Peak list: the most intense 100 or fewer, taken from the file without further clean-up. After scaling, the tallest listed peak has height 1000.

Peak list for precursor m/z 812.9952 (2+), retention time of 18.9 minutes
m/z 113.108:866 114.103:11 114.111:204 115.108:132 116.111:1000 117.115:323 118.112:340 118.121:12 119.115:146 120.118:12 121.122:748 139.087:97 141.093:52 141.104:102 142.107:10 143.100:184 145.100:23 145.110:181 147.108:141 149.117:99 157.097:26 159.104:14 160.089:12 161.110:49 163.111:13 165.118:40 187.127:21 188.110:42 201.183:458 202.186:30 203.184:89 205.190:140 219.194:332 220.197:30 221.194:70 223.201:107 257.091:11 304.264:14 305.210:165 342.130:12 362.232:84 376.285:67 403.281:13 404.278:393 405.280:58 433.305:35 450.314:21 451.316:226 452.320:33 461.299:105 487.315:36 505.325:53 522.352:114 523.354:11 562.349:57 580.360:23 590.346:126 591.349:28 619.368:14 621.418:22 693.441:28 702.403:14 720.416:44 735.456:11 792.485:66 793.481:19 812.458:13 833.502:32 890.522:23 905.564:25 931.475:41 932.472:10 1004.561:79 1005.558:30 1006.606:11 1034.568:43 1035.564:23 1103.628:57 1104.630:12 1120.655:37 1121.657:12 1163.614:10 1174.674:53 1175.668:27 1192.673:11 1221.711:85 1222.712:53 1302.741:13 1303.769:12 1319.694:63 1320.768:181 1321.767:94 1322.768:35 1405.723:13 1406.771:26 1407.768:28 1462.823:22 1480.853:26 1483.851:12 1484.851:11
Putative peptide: (+304.21)-VTGGTLGNVAK(+304.21), 0.99
Molecular formula: C57[13C]14H125N19[15N]2O21 | Mass error: -0.7 ppm | Matched intensity: 62% | Measured neutral mass: 1623.976 Da | Residues whose order the peaks leave open: none
Peaks accounted for: 113.11 = reporter ion; 114.10 = reporter ion; 114.11 = reporter ion; 115.11 = reporter ion; 116.11 = reporter ion; 117.12 = reporter ion; 118.11 = reporter ion; 118.12 = reporter ion; 119.12 = reporter ion; 120.12 = reporter ion; 121.12 = reporter ion; 305.21 = intact tag; 376.29 = a1; 404.28 = b1; 405.28 = b1 iso1; 433.31 = y1-H2O; 451.32 = y1; 452.32 = y1 iso1; 487.32 = b2-H2O; 505.33 = b2; 522.35 = y2; 523.35 = y2 iso1; 562.35 = b3; 619.37 = b4; 621.42 = y3; 702.40 = b5-H2O; 720.42 = b5; 735.46 = y4; 792.49 = y5; 833.50 = b6; 890.52 = b7; 905.56 = y6; 1004.56 = b8; 1005.56 = b8 iso1; 1006.61 = y7; 1103.63 = b9; 1104.63 = b9 iso1; 1120.66 = y9; 1121.66 = y9 iso1; 1174.67 = b10; 1175.67 = b10 iso1; 1221.71 = y10; 1222.71 = y10 iso1

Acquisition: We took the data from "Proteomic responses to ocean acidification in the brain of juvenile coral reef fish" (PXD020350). Species of origin: Acanthochromis polyacanthus. Experimental condition: material: whole brain; time: juvenile, 5 weeks old; extract: protein, tryptic peptides, SCX fractionated; mixed channels: control and elevated CO2 (short-term, long-term, inter-generational) for sensitive and tolerant parental phenotypes. Digestion was done with trypsin. Which instrument? Q Exactive HF.